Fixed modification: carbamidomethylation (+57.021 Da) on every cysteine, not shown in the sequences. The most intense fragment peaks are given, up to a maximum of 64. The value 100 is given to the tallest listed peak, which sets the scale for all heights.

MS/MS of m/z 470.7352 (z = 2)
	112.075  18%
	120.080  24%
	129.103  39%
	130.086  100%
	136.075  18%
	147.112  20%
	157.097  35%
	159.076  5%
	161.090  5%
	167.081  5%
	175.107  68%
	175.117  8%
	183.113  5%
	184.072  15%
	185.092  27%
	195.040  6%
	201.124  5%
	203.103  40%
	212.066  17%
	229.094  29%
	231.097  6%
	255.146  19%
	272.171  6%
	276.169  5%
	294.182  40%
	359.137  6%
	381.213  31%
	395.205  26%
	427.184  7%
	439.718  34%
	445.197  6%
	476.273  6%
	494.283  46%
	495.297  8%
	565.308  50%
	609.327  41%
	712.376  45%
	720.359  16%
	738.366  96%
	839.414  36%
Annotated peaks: 120.080 Imm-F; 129.103 y1-H2O; 130.086 y1-NH3; 147.112 y1; 175.107 a2; 183.113 int(LS-H2O); 185.092 b2-H2O; 201.124 int(LS); 203.103 b2; 231.097 int(TE); 276.169 y2-H2O; 294.182 y2; 381.213 y3; 609.327 y5; 720.359 y6-H2O; 738.366 y6; 839.414 y7
Sequence: TTEDLSFK
ID confidence: very strong, 99%
Not ruled out: none
Mods: none; Formula: C41H65N9O16; Calculated mass: 939.4549 Da; Matched intensity: 59%; Bond coverage: 6 of 7; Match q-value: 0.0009; Protein: Tyrosine-protein kinase Yes (YES1, Q28923)

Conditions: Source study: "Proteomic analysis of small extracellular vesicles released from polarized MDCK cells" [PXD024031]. This one is from Canis lupus familiaris. Conditions of this sample: strain: MDCK; material: small extracellular vesicles (100,000 g pellet) from conditioned medium; medium: culture medium without fetal bovine serum. The peptides result from digestion with trypsin. The peptides were measured on Q Exactive.